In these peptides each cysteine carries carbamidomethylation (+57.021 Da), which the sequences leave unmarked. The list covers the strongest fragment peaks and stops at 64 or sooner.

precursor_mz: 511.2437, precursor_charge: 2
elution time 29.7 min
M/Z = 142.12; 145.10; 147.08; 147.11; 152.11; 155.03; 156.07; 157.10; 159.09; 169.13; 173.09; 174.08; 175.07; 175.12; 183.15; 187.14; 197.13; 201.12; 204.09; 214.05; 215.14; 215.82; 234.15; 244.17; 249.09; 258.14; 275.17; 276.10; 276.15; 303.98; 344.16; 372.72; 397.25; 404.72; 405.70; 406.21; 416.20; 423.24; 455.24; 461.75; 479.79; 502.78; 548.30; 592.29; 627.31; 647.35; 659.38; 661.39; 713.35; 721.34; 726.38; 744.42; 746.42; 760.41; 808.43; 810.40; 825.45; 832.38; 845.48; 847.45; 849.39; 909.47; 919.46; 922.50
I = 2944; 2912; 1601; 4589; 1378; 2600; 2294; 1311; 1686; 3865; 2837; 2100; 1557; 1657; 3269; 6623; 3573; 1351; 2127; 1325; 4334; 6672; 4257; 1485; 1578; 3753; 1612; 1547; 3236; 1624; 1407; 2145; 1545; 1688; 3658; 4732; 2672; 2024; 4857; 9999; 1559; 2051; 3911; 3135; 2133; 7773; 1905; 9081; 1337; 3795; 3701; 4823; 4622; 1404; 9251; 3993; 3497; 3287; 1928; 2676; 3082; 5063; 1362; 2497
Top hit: ATQEWMQK - 99%
Chemical formula: C44H68N12O14S
Calculated mass: 1020.4699 Da
Precursor mass error: +2.9 ppm
Explained intensity: 19%
Bonds covered: 6 of 7
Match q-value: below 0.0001
Protein match: Nuclear mitotic apparatus protein 1 (NUMA1, A0ABI0P0E9)
Neutral mass: 1020.473 Da
Fragment matches:
147.11,y1
275.17,y2
406.21,y3
592.29,y4
721.34,y5
849.39,y6
173.09,b2
258.14,y2-NH3
832.38,y6-NH3
416.20,y6-H2O(2+)
145.10,a2
159.09,imm W

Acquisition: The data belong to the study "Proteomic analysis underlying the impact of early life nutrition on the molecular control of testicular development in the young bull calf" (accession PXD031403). Origin (species): Bos taurus. Conditions of this sample: material: testes parenchyma. The protease used was trypsin. Setup: Q Exactive, HCD.